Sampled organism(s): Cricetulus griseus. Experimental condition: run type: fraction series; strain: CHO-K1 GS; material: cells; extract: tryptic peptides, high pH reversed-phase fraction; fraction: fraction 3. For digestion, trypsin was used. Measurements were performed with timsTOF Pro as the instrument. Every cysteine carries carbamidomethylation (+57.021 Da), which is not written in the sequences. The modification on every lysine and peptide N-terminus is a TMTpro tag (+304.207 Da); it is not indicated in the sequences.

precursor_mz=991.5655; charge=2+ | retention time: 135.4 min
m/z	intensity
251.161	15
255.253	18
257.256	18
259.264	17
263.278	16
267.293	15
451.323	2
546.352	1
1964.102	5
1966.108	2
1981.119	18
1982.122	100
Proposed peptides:
1. QIQNQLEEMLK (60%)
Fragment matches: y1 = 451.323; b2 = 546.352; p = 1982.122